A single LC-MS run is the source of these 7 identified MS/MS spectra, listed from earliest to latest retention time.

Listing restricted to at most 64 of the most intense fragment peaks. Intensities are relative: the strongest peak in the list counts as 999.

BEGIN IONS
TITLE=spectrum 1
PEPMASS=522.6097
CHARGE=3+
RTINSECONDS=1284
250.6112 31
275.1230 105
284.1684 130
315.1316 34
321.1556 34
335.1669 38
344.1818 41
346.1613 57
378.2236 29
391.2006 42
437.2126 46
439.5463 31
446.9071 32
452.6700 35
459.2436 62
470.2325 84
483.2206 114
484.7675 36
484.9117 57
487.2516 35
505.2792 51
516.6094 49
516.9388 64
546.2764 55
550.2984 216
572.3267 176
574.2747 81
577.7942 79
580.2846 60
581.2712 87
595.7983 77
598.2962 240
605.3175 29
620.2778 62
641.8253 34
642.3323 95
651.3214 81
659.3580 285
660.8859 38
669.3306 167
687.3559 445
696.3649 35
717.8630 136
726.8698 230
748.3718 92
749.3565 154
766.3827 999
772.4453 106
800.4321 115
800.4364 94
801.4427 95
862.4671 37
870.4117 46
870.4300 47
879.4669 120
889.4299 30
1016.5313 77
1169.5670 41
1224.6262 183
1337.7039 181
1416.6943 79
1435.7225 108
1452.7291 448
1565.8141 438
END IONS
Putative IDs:
1. LDLAHHLPAQADHK - 99%
Mods: none | Molecular formula: C69H108N22O20 | Precursor mass error: -2.4 ppm | Bond coverage: 10 of 13 | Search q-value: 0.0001 | Taxon: Caulobacter vibrioides
Ion assignments:
mz,ion
275.1230,internal HH
284.1684,y2
315.1316,internal QAD
335.1669,y6++
344.1818,b6++
346.1613,internal AHH
437.2126,internal DLAH
459.2436,internal LAHH
470.2325,y4
483.2206,internal PAQAD
484.7675,b9++
484.9117,y13+++
516.6094,p-H2O+++
516.9388,p-NH3+++
550.2984,b5
580.2846,y5-H2O
581.2712,y5-NH3
598.2962,y5
620.2778,internal PAQADH
641.8253,b12++
651.3214,y6-H2O
659.3580,a6
669.3306,y6
687.3559,b6
717.8630,y13-H2O++
726.8698,y13++
748.3718,y7-H2O
749.3565,y7-NH3
766.3827,y7
772.4453,a7
800.4364,b7
801.4427,b7 isotope
879.4669,y8
1016.5313,y9
1224.6262,y11
1337.7039,y12
1452.7291,y13
1565.8141,p

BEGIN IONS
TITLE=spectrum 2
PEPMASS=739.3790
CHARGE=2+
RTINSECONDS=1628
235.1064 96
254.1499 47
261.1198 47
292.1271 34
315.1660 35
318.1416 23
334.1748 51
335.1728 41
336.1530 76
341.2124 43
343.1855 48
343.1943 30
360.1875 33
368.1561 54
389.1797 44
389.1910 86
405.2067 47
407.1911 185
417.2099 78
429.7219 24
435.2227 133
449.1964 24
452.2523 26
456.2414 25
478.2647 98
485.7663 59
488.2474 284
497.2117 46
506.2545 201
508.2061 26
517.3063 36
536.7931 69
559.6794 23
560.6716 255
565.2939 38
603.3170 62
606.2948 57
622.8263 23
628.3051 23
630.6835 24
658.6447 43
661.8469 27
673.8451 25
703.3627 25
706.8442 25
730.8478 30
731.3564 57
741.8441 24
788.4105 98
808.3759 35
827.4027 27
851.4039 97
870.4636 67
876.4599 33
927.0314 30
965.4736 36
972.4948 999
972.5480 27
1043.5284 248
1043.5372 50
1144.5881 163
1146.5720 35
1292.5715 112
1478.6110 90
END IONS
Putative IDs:
1. YAVTAPSPSAADSLK - 90%
Mods: none | Molecular formula: C65H104N16O23 | Precursor mass error: -1.7 ppm | Bond coverage: 6 of 14 | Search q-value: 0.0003 | Taxon: Caulobacter vibrioides
Ion assignments:
mz,ion
235.1064,b2
334.1748,b3
343.1943,internal AVTA
417.2099,b4-H2O
435.2227,b4
478.2647,a5
488.2474,b5-H2O
506.2545,b5
603.3170,b6
788.4105,y8
972.4948,y10
1043.5372,y11
1144.5881,y12

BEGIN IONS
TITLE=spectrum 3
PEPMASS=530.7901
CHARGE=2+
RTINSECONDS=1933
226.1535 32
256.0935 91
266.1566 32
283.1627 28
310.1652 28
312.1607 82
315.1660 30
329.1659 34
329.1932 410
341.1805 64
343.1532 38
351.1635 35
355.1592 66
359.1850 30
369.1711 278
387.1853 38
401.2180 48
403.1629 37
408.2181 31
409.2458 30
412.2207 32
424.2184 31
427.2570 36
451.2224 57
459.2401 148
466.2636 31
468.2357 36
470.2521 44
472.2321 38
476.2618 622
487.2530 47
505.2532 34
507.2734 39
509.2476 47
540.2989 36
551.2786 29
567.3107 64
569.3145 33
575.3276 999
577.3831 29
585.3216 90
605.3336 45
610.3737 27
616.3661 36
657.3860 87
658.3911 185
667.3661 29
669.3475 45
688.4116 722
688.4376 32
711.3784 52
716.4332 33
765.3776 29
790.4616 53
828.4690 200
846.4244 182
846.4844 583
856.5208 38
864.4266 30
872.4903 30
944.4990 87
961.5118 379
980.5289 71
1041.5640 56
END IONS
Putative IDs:
1. VDGTLVFPGR - 99%
Mods: none | Molecular formula: C48H77N13O14 | Precursor mass error: -5.3 ppm | Bond coverage: 6 of 9 | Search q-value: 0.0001 | Taxon: Caulobacter vibrioides
Ion assignments:
mz,ion
329.1932,y3
355.1592,b4-H2O
387.1853,internal DGTL
401.2180,internal VFPG
459.2401,y4-NH3
476.2618,y4
567.3107,b6-H2O
575.3276,y5
585.3216,b6
688.4116,y6
828.4690,y8-H2O
846.4844,y8
961.5118,y9

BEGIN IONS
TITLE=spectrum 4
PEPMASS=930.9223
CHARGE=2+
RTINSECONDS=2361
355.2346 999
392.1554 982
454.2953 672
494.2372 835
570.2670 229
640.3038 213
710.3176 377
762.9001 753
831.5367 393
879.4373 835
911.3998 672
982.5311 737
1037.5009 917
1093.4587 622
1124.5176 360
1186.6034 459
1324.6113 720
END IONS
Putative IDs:
1. FDAFGATGGSAGGSAIDGFR - 90%
Mods: none | Molecular formula: C81H117N23O28 | Precursor mass error: -7.4 ppm | Bond coverage: 5 of 19 | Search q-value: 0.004 | Taxon: Caulobacter vibrioides
Ion assignments:
mz,ion
494.2372,y4
710.3176,b7
879.4373,y9
911.3998,b10
1037.5009,y11

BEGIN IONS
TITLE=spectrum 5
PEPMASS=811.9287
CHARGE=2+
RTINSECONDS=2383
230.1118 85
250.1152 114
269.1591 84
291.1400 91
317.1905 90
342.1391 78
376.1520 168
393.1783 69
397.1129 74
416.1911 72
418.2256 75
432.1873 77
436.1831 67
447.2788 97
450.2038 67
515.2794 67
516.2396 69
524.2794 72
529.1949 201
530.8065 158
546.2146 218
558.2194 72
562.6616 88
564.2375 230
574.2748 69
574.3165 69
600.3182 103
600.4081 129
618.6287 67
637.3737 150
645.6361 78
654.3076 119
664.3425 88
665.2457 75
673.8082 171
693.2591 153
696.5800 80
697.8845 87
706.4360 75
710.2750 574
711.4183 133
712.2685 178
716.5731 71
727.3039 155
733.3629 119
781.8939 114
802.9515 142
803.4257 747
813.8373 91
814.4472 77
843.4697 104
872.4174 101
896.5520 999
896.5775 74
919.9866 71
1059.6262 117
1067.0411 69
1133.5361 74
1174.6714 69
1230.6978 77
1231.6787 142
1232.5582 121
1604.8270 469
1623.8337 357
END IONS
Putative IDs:
1. QTYGNYPAQLNILK - 90%
Mods: none | Molecular formula: C74H115N19O22 | Precursor mass error: -2.2 ppm | Bond coverage: 6 of 13 | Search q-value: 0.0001 | Taxon: Caulobacter vibrioides
Ion assignments:
mz,ion
230.1118,b2
376.1520,b3-NH3
393.1783,b3
432.1873,b4-H2O
436.1831,internal TYGN
450.2038,b4
524.2794,internal PAQLN
564.2375,b5
600.4081,y5
710.2750,b6-NH3
727.3039,b6
803.4257,p-NH3++
896.5520,y8
1059.6262,y9
1230.6978,y11
1232.5582,b11-H2O

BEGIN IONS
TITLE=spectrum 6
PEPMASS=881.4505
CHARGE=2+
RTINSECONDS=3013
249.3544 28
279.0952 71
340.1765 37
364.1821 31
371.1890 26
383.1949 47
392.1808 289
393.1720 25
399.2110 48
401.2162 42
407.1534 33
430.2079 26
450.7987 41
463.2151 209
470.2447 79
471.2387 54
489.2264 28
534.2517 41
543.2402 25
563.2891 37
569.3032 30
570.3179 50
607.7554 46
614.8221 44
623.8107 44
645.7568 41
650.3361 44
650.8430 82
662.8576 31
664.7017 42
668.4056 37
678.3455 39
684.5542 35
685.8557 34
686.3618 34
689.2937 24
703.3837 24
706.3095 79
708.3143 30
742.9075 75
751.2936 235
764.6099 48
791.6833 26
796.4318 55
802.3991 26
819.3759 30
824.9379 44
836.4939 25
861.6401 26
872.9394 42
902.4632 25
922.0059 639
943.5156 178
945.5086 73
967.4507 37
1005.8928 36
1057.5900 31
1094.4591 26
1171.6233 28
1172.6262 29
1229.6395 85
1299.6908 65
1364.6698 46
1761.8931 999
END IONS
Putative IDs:
1. DYIAAGDIFQVVASHR - 99%
Mods: none | Molecular formula: C79H120N22O24 | Precursor mass error: +1.1 ppm | Bond coverage: 11 of 15 | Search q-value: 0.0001 | Taxon: Caulobacter vibrioides
Ion assignments:
mz,ion
279.0952,b2
364.1821,a3
392.1808,b3
399.2110,y3
463.2151,b4
470.2447,y4
534.2517,b5
569.3032,y5
614.8221,y11++
650.3361,y12++
685.8557,y13++
686.3618,y13++ isotope
706.3095,b7
796.4318,y7
819.3759,b8
872.9394,p-NH3++
943.5156,y8
1171.6233,y10
1172.6262,y10 isotope
1299.6908,y12
1761.8931,p

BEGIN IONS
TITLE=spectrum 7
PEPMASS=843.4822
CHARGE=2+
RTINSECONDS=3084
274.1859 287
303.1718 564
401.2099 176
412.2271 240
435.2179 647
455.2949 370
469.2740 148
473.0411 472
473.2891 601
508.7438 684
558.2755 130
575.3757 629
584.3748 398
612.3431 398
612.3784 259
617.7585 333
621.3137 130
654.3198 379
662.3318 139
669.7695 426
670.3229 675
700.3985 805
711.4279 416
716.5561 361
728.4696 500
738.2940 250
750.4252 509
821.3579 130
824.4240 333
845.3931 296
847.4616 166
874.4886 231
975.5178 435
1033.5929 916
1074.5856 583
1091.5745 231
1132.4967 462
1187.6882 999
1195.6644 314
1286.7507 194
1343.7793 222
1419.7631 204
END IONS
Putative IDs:
1. GTLAGVIVQFGGQTPLK - 90%
Mods: none | Molecular formula: C77H128N20O22 | Precursor mass error: -0.8 ppm | Bond coverage: 7 of 16 | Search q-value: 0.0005 | Taxon: Caulobacter vibrioides
Ion assignments:
mz,ion
584.3748,a7
612.3784,b7
700.3985,y7
711.4279,b8
847.4616,y8
975.5178,y9
1074.5856,y10
1187.6882,y11
1286.7507,y12
1343.7793,y13

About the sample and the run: Biological source: Caulobacter vibrioides NA1000. Experimental condition: strain: NA1000; medium: PYE. enzyme=trypsin. MS used: timsTOF Pro.